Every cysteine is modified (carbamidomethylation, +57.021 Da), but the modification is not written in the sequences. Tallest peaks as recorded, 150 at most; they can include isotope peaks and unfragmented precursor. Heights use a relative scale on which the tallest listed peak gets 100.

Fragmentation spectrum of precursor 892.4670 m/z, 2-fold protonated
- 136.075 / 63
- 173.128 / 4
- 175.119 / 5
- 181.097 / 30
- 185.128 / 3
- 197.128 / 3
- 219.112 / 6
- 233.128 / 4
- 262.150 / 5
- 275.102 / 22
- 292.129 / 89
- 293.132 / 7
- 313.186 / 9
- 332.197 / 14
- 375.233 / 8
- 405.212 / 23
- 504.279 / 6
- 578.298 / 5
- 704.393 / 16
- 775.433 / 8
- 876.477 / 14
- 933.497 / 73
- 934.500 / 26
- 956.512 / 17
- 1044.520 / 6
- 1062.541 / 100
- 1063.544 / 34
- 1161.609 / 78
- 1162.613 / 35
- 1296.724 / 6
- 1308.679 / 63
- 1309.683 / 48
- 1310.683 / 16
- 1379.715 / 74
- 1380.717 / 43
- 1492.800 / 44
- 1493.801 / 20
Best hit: YQIAFVEGTASLEISR 99%
PTMs: none | Elemental formula: C80H126N20O26 | Calculated monoisotopic mass: 1782.9152 Da | Precursor error: +2.4 ppm | Protein match: Titin (Ttn, A2ASS6) | Protein's organism: Mus musculus | Residues whose order the peaks leave open: Y1-Q2, S11-L12
Identified fragments:
y1: 175.119
y2: 262.150
y3: 375.233
y4: 504.279
y6: 704.393
y7: 775.433
y8: 876.477
y9: 933.497
y10: 1062.541
y11: 1161.609
y12: 1308.679
y13: 1379.715
y14: 1492.800
b2: 292.129
b3: 405.212
b2-NH3: 275.102
int. IA: 185.128
int. AF: 219.112
int. QIA: 313.186
int. IAF: 332.197
Y immonium: 136.075
b2 isotope: 293.132
y9 isotope: 934.500
y10 isotope: 1063.544
y11 isotope: 1162.613
y12 isotope: 1309.683
y12 2nd isotope: 1310.683
y13 isotope: 1380.717
y14 isotope: 1493.801

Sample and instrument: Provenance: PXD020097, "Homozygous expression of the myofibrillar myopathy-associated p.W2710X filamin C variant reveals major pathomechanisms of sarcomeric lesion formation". The origin of the sample is Mus musculus. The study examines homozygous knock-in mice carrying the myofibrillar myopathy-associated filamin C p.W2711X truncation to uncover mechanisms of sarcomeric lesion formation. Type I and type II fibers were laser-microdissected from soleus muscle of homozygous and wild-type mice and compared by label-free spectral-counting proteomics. Recorded for this sample: material: soleus muscle fiber sarcoplasm, laser-microdissected; extract: tryptic digest. enzyme=trypsin. The experiment used Q Exactive as its mass spectrometer.